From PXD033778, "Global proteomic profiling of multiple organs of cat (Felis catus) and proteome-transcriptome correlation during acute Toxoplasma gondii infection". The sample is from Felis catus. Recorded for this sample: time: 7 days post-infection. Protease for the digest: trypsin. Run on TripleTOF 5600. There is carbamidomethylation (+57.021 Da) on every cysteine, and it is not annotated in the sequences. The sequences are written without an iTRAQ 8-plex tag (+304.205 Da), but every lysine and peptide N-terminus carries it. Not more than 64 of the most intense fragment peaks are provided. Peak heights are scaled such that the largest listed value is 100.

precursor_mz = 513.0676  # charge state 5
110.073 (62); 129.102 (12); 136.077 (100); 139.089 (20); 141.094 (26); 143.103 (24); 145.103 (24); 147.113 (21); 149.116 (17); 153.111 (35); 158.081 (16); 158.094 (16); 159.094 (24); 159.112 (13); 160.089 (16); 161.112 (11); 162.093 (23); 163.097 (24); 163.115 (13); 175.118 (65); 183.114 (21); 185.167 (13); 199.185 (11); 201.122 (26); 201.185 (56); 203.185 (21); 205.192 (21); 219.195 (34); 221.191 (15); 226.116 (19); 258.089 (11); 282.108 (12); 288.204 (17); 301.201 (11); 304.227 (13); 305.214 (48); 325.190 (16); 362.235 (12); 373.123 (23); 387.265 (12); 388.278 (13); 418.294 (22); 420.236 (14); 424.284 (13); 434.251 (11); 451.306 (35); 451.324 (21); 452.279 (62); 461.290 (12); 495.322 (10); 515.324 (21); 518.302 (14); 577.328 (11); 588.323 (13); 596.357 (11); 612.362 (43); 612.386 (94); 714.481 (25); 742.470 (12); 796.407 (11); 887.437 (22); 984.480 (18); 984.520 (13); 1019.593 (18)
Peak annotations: Imm-Y (136.077) | y1-NH3 (158.094) | y1 (175.118) | y2 (288.204) | y3 (387.265) | a1 (424.284) | b1 (452.279) | a2 (495.322) | y4 (515.324) | a3 (596.357) | y5 (612.386) | b5 (796.407) | y7 (887.437) | y8 (984.480)
Suggested sequence: FATDGEGYKPCDPQVIR
Confidence: 0.99
Calculated monoisotopic mass: 2560.3205 Da; Mass error: -7.4 ppm; Explained intensity: 31%; Cleavages seen: 9 of 16; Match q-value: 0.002; Protein: Spectrin beta chain (SPTBN1, A0ABI7VQT8); Position in protein: 594-610; Organism: Felis catus; Residues the ladder does not order: A2-G5, E6-K9, C11-D12